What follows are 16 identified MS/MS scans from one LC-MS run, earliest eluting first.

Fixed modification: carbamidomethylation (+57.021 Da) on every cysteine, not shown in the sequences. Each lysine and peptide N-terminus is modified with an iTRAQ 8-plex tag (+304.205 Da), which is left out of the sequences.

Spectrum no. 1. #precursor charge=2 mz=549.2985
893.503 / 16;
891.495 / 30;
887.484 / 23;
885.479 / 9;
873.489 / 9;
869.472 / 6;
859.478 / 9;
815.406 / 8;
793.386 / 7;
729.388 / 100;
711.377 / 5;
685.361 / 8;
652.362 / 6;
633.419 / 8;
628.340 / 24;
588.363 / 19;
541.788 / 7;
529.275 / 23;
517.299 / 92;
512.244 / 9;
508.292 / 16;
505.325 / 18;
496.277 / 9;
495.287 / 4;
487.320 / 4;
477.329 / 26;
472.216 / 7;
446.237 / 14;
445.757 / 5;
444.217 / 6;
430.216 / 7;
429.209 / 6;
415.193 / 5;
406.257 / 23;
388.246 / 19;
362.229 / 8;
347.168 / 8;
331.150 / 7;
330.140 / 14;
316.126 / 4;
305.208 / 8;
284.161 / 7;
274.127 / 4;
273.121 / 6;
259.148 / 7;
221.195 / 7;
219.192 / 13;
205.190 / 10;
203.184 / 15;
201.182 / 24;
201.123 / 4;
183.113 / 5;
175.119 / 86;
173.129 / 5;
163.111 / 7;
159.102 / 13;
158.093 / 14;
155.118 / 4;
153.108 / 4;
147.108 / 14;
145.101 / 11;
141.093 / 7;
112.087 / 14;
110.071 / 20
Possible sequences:
* TVM[+15.9949]VGDR: 95%
Matched peaks: 112.087: R-17 immonium, 158.093: y1-17, 175.119: y1, 273.121: y2-17, 330.140: y3-17, 347.168: y3, 406.257: b1, 429.209: y4-17, 446.237: y4, 477.329: a2, 487.320: b2-18, 505.325: b2, 517.299: p-64(2+), 529.275: y5-64, 588.363: b3-64, 628.340: y6-64, 652.362: b3, 859.478: b6-64

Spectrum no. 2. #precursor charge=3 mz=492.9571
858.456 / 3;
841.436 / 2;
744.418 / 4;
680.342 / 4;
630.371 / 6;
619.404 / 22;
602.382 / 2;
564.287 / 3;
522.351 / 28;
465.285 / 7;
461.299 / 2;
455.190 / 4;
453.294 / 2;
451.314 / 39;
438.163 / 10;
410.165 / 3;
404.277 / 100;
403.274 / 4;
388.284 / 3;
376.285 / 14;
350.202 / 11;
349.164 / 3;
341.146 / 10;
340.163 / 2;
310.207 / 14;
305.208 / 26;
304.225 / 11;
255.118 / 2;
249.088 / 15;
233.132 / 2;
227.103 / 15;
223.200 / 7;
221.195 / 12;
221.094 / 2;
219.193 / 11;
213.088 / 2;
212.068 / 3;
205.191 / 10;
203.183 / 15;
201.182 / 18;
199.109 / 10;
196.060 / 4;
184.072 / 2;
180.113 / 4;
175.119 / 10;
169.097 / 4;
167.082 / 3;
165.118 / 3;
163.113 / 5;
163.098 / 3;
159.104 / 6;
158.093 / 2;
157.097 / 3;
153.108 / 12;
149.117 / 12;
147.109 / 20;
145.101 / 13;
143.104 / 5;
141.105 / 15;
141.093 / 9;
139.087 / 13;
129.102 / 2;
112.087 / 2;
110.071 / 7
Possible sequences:
* VPENNPAK: 99%
Matched peaks: 305.208: tag ion, 310.207: y3(2+), 376.285: a1, 404.277: b1, 451.314: y1, 522.351: y2, 602.382: a3, 619.404: y3, 630.371: b3, 744.418: b4, 841.436: b5-17, 858.456: b5

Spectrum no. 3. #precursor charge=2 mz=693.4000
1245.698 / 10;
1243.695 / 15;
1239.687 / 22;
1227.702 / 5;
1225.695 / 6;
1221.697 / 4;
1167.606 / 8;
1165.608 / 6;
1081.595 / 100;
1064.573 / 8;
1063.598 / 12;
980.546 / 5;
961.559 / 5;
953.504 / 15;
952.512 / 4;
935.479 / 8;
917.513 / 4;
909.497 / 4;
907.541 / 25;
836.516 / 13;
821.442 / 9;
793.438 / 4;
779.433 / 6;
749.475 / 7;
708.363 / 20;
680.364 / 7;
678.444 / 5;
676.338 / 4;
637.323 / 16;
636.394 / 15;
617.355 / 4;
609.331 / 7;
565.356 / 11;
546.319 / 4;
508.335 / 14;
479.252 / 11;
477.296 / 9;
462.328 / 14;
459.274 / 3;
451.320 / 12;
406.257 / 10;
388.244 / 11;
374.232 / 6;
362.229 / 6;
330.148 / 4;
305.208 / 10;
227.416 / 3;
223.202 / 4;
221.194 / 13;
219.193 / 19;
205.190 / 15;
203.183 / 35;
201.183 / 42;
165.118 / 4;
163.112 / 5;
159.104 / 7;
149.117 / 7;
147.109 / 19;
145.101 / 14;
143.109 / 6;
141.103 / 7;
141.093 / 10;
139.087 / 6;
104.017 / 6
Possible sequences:
* TACAINK: 99%
Matched peaks: 305.208: tag ion, 406.257: b1, 451.320: y1, 459.274: b2-18, 477.296: b2, 565.356: y2, 609.331: a3, 637.323: b3, 678.444: y3, 680.364: a4, 708.363: b4, 749.475: y4, 821.442: b5, 909.497: y5, 935.479: b6, 980.546: y6

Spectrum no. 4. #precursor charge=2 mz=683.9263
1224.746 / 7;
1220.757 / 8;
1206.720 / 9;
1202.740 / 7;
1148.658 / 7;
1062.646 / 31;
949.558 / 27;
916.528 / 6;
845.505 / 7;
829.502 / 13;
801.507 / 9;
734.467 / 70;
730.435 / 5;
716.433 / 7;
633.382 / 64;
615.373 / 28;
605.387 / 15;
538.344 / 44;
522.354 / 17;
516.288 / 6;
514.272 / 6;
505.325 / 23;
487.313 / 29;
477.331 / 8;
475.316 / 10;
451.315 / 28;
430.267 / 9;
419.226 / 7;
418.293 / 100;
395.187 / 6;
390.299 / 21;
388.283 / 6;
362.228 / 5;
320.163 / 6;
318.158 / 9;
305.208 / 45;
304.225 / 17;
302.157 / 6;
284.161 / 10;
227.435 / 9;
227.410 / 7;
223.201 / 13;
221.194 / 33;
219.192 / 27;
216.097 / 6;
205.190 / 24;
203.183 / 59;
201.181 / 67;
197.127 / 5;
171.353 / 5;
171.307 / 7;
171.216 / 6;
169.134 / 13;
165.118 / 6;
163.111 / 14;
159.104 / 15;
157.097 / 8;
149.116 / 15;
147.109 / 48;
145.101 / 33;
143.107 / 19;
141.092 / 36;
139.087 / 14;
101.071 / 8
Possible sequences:
* LSQPVSK: 99%
Matched peaks: 101.071: Q immonium, 284.161: int PVS, 305.208: tag ion, 390.299: a1, 418.293: b1, 451.315: y1, 477.331: a2, 487.313: b2-18, 505.325: b2, 538.344: y2, 605.387: a3, 615.373: b3-18, 633.382: b3, 730.435: b4, 734.467: y4, 801.507: a5, 829.502: b5, 845.505: y5-17, 916.528: b6, 949.558: y6

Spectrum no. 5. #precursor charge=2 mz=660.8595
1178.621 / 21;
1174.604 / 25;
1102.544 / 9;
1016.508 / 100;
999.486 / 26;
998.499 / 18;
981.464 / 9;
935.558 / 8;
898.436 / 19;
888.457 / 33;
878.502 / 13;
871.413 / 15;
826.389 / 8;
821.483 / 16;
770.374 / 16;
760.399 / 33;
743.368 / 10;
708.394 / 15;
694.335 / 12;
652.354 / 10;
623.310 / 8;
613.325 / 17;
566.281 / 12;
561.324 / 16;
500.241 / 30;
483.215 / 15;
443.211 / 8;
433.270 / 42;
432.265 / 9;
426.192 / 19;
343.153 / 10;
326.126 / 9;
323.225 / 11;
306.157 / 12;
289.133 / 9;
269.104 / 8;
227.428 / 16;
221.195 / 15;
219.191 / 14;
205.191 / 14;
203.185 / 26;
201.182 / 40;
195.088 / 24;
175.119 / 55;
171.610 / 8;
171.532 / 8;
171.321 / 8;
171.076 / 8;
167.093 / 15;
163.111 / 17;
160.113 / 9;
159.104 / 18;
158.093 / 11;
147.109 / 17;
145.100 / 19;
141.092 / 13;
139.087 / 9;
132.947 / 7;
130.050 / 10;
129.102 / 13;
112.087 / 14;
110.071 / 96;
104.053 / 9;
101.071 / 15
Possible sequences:
* QQFLGHMR: 99%
Matched peaks: 101.071: Q immonium, 104.053: M immonium, 110.071: H immonium, 112.087: R-17 immonium, 158.093: y1-17, 167.093: int GH-28, 175.119: y1, 195.088: int GH, 269.104: int HM, 289.133: y2-17, 306.157: y2, 326.126: int GHM, 426.192: y3-17, 433.270: b1, 443.211: y3, 483.215: y4-17, 500.241: y4, 561.324: b2, 613.325: y5, 652.354: p-17(2+), 708.394: b3, 743.368: y6-17, 760.399: y6, 821.483: b4, 871.413: y7-17, 878.502: b5, 888.457: y7

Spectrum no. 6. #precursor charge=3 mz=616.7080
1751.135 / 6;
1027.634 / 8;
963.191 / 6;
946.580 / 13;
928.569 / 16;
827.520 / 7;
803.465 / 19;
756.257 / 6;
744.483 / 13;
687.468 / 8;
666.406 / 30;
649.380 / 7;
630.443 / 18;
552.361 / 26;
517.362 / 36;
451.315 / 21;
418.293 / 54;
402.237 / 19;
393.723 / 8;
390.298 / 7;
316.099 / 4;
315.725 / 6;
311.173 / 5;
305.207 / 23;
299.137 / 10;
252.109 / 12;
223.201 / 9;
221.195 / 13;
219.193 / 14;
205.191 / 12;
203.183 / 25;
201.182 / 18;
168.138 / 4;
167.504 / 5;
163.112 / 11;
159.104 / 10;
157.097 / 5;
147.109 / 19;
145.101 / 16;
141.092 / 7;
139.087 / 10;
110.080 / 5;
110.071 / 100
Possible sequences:
* IVLGGTTVHNTK: 99%
Matched peaks: 110.071: H immonium, 252.109: int HN, 390.298: a1, 393.723: y4-17(2+), 402.237: y4(2+), 418.293: b1, 451.315: y1, 517.362: b2, 552.361: y2, 630.443: b3, 649.380: y3-17, 666.406: y3, 687.468: b4, 744.483: b5, 803.465: y4, 827.520: b6-18, 928.569: b7-18, 946.580: b7, 1027.634: b8-18

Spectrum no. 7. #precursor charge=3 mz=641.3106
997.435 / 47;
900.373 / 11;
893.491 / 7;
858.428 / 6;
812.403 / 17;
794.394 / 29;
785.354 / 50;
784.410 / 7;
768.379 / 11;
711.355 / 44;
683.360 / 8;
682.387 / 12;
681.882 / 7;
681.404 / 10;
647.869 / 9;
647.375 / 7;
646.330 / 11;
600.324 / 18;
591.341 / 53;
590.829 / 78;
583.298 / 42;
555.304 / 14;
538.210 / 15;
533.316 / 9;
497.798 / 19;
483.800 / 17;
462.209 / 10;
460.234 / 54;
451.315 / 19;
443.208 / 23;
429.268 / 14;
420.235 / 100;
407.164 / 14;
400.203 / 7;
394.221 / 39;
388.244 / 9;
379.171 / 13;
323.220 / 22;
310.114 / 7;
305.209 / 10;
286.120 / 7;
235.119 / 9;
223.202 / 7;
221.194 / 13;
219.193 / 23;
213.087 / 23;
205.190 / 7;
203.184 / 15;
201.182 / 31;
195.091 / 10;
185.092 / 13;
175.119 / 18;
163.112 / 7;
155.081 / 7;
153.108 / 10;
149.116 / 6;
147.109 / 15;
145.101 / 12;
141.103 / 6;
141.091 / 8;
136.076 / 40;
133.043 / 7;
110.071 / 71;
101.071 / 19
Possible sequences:
* DYQTLPDGHMPGMR: 99%
Matched peaks: 101.071: Q immonium, 110.071: H immonium, 136.076: Y immonium, 155.081: int PG, 175.119: y1, 185.092: int PD-28, 213.087: int PD, 286.120: int MPG, 305.209: tag ion, 310.114: int DGH, 407.164: int PDGH, 420.235: b1, 443.208: y4-17, 460.234: y4, 555.304: a2, 583.298: b2, 683.360: a3, 711.355: b3, 784.410: a4, 785.354: y7, 794.394: b4-18, 812.403: b4, 900.373: y8, 997.435: y9

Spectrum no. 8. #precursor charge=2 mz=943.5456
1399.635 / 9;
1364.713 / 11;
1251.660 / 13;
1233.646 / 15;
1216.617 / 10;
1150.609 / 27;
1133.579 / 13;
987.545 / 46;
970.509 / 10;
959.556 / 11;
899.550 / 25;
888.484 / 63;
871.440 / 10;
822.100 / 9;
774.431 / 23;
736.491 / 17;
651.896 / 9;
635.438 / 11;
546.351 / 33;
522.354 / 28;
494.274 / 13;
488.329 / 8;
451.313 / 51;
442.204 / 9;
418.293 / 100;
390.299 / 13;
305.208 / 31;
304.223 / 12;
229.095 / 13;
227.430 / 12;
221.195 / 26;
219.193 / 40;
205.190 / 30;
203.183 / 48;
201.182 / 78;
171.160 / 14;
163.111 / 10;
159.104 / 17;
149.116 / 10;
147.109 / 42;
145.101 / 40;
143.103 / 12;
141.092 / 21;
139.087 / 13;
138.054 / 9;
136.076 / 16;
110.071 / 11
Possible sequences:
* LQNNNVYTIAK: 99%
Matched peaks: 136.076: Y immonium, 390.299: a1, 418.293: b1, 442.204: int NNNV, 451.313: y1, 522.354: y2, 546.351: b2, 635.438: y3, 736.491: y4, 774.431: b4, 888.484: b5, 899.550: y5, 959.556: a6, 970.509: b6-17, 987.545: b6, 1133.579: b7-17, 1150.609: b7, 1233.646: b8-18, 1251.660: b8

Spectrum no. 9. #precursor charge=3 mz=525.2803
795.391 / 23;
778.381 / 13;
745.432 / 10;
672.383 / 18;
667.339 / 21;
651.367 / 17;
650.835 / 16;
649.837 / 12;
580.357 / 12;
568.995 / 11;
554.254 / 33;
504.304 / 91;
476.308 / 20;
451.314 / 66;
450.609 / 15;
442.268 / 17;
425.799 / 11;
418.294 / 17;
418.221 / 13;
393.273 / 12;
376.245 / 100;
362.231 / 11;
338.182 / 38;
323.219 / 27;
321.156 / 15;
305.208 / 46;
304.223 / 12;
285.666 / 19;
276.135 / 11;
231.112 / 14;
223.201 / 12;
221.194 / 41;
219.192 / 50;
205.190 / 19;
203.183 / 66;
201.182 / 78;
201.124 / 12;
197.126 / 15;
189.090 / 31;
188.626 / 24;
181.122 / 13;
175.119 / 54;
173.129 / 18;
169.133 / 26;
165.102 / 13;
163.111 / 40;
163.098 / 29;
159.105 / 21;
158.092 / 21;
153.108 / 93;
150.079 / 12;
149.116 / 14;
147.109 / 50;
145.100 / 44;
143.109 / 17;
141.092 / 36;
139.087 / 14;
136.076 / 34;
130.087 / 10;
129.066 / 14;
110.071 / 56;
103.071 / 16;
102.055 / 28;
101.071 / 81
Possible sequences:
* AQFQQLSEYR: 99%
Matched peaks: 101.071: Q immonium, 102.055: E immonium, 136.076: Y immonium, 158.092: y1-17, 175.119: y1, 305.208: tag ion, 321.156: y2-17, 338.182: y2, 376.245: b1, 476.308: a2, 504.304: b2, 554.254: y4, 651.367: b3, 667.339: y5, 778.381: y6-17, 795.391: y6

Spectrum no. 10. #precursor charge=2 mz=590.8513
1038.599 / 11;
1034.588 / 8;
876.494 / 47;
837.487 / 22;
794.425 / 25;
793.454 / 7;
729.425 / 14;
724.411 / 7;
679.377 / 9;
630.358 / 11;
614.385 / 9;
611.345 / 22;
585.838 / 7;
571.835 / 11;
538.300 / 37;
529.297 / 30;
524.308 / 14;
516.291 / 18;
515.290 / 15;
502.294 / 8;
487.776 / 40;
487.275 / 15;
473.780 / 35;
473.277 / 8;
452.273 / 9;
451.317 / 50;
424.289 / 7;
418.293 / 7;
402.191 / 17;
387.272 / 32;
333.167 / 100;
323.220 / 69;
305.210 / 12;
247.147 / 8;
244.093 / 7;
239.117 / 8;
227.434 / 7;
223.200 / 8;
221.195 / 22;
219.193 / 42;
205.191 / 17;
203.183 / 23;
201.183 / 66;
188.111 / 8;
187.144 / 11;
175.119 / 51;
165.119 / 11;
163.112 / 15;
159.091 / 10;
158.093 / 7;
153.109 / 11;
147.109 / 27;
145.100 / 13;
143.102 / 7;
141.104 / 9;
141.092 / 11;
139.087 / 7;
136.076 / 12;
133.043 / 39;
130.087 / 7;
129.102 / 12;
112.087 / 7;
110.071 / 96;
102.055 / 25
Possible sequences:
* FVQDLVR: 90%
Matched peaks: 112.087: R-17 immonium, 158.093: y1-17, 175.119: y1, 387.272: y3, 424.289: a1, 452.273: b1, 502.294: y4, 630.358: y5, 729.425: y6, 794.425: b4

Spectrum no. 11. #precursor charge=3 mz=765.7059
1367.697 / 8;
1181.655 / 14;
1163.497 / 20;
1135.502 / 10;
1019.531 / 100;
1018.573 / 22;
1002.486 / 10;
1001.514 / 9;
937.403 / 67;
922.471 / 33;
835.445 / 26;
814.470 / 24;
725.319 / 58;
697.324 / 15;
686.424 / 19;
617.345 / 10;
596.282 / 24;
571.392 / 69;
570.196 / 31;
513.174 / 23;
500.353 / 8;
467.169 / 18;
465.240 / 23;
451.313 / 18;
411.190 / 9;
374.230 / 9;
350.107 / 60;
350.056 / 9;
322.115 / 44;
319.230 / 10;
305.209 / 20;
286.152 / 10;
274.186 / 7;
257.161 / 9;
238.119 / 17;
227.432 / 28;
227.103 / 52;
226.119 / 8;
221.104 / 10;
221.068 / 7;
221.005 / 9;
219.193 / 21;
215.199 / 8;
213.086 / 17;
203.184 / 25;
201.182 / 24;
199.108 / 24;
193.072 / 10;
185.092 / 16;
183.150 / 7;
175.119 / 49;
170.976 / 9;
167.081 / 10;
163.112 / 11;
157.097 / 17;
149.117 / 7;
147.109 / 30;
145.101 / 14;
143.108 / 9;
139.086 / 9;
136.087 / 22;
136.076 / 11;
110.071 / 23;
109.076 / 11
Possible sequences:
* CMEPDPEIPSAFNSLQR: 99%
Matched peaks: 175.119: y1, 286.152: y2-17, 465.240: b1, 596.282: b2, 617.345: y5, 697.324: a3, 725.319: b3, 835.445: y7, 922.471: y8, 937.403: b5, 1001.514: y9-18, 1002.486: y9-17, 1019.531: y9, 1135.502: a7, 1163.497: b7

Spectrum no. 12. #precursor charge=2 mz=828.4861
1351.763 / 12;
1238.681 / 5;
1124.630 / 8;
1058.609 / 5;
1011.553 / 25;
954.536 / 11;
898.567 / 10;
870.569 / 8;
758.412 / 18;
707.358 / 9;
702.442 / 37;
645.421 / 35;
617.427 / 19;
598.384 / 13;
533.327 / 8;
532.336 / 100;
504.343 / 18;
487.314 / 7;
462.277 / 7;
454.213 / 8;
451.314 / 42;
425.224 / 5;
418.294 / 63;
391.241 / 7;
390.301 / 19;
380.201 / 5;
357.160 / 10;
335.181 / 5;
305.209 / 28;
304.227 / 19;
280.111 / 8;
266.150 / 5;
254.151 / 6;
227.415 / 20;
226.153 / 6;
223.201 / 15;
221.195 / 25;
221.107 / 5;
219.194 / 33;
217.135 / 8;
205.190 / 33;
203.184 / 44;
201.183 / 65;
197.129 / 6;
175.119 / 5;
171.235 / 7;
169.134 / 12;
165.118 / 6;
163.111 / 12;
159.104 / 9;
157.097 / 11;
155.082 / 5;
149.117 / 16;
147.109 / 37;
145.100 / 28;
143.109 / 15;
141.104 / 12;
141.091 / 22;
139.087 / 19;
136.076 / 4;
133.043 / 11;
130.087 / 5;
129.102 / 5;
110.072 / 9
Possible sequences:
* LNIGPVCFK: 99%
Matched peaks: 133.043: C(cam) immonium, 254.151: int GPV, 305.209: tag ion, 390.301: a1, 418.294: b1, 451.314: y1, 504.343: a2, 532.336: b2, 598.384: y2, 617.427: a3, 645.421: b3, 702.442: b4, 758.412: y3, 870.569: a6, 898.567: b6, 954.536: y5, 1011.553: y6, 1124.630: y7, 1238.681: y8

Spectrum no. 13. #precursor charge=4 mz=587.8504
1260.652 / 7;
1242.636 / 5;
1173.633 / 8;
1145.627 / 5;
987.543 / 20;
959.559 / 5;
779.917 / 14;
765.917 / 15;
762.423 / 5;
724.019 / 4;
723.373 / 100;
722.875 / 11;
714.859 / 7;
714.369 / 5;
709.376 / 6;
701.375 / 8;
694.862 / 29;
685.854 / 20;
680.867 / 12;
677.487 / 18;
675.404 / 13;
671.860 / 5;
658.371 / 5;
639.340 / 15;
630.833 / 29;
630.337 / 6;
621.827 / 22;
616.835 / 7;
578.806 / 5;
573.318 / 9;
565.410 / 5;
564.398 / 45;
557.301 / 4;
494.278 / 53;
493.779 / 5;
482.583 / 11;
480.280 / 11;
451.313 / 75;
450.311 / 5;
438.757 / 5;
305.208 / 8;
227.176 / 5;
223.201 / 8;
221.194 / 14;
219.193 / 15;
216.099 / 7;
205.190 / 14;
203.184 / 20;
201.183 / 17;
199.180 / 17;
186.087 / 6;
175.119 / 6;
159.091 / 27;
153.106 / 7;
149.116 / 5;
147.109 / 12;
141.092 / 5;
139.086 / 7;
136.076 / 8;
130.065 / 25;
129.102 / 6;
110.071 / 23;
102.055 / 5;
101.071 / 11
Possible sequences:
* VRDSPQWSQGLILLK: 99%
Matched peaks: 101.071: Q immonium, 159.091: W immonium, 186.087: int QG, 199.180: int LI-28, 216.099: int SQ, 227.176: int LI, 451.313: y1, 494.278: b6(2+), 564.398: y2, 578.806: b7-17(2+), 621.827: b8-18(2+), 630.833: b8(2+), 658.371: b3-17, 675.404: b3, 677.487: y3, 685.854: b9-18(2+), 694.862: b9(2+), 714.369: b10-18(2+), 714.859: b10-17(2+), 723.373: b10(2+), 779.917: b11(2+), 959.559: a6, 987.543: b6, 1145.627: a7, 1173.633: b7, 1242.636: b8-18, 1260.652: b8

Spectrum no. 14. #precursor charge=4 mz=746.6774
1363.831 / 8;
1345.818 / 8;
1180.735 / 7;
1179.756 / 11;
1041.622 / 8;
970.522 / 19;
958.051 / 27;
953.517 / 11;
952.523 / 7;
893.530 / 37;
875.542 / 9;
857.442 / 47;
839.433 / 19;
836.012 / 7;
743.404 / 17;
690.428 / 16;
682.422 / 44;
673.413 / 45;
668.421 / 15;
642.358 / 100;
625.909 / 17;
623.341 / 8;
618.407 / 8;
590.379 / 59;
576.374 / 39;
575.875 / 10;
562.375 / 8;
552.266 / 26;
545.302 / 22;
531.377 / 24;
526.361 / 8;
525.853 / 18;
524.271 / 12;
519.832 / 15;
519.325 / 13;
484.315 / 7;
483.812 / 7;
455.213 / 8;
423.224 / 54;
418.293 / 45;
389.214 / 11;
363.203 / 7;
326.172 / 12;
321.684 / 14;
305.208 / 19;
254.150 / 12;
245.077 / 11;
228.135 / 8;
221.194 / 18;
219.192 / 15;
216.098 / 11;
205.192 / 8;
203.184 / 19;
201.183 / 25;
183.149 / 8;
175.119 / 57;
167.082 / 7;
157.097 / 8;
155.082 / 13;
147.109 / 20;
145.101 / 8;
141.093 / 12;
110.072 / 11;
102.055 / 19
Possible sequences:
* LLSKEPSPPIDEVINTPGVVDR: 99%
Matched peaks: 102.055: E immonium, 155.082: int PG, 157.097: int GV, 175.119: y1, 216.098: int NT, 228.135: int IN, 245.077: int DE, 254.150: int PGV, 321.684: y6(2+), 326.172: int PID, 363.203: y7-18(2+), 389.214: y3, 418.293: b1, 423.224: int PPID, 455.213: int PIDE, 525.853: b4(2+), 531.377: b2, 545.302: y5, 552.266: int PPIDE, 590.379: b5(2+), 618.407: b3, 642.358: y6, 673.413: b7-18(2+), 682.422: b7(2+), 743.404: y7, 836.012: b10(2+), 839.433: y8-18, 857.442: y8, 893.530: b11(2+), 952.523: y9-18, 953.517: y9-17, 958.051: b12(2+), 970.522: y9, 1179.756: b5, 1345.818: b7-18, 1363.831: b7

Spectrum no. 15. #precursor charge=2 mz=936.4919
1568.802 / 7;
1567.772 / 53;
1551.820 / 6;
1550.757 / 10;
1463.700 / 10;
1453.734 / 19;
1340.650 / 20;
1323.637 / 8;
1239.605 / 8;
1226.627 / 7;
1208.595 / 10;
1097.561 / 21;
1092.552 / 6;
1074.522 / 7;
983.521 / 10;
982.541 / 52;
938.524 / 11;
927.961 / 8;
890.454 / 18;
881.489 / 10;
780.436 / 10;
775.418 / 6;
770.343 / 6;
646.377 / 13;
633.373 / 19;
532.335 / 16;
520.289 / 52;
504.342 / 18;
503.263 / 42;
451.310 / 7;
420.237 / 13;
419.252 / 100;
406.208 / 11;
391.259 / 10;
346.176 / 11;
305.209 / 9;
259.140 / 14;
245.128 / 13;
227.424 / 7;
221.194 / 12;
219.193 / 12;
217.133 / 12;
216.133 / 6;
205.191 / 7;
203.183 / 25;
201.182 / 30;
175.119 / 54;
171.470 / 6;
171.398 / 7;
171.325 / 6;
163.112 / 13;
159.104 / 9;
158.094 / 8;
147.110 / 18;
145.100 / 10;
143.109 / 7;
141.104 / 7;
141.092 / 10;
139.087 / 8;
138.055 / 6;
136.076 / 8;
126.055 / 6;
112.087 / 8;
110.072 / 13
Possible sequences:
* NLNEDTTFLPFTR: 99%
Matched peaks: 112.087: R-17 immonium, 158.094: y1-17, 175.119: y1, 217.133: int PF-28, 245.128: int PF, 259.140: y2-17, 346.176: int PFT, 391.259: a1, 406.208: y3-17, 419.252: b1, 503.263: y4-17, 504.342: a2, 520.289: y4, 532.335: b2, 633.373: y5, 646.377: b3, 775.418: b4, 780.436: y6, 881.489: y7, 890.454: b5, 982.541: y8, 1074.522: b7-18, 1092.552: b7, 1097.561: y9, 1208.595: y10-18, 1226.627: y10, 1239.605: b8, 1323.637: y11-17, 1340.650: y11, 1453.734: y12

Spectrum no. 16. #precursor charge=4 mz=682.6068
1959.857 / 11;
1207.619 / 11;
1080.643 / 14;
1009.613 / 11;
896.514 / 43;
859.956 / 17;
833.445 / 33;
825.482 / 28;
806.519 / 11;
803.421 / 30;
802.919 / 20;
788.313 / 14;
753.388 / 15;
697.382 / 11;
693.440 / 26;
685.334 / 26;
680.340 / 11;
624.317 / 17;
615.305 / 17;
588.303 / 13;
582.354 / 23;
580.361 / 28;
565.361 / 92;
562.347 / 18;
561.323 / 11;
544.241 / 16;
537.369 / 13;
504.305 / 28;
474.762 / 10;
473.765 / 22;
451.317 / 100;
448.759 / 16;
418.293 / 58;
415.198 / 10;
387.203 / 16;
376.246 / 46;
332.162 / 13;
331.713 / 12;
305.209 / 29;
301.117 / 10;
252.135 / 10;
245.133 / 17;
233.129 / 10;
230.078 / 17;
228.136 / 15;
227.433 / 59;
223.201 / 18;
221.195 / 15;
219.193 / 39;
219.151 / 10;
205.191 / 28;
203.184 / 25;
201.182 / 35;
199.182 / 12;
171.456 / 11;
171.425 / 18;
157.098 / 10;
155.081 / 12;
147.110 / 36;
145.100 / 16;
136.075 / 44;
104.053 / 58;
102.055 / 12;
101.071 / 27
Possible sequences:
* LFPYALAFMPPGYEEDMK: 99%
Matched peaks: 102.055: E immonium, 104.053: M immonium, 136.075: Y immonium, 252.135: int PPG, 305.209: tag ion, 332.162: int PYA, 415.198: int PPGY, 418.293: b1, 451.317: y1, 537.369: a2, 544.241: int PPGYE, 565.361: b2, 582.354: y2, 685.334: y9(2+), 697.382: y3, 825.482: b4, 896.514: b5, 1009.613: b6, 1080.643: b7

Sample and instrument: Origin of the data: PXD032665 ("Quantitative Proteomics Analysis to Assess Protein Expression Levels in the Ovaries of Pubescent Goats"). The material is from Capra hircus. Ovarian proteins extracted, trypsin digested, iTRAQ labelled and pooled; Easy-nLC 1200 C18 nano-LC (60 min gradient) coupled to Orbitrap Exploris 480, nano-ESI positive, data-dependent acquisition with HCD. Conditions of this sample: strain: Anhui white goat; material: ovary; itraq mix: prepubertal and pubertal ovaries. Protein digestion was performed with trypsin.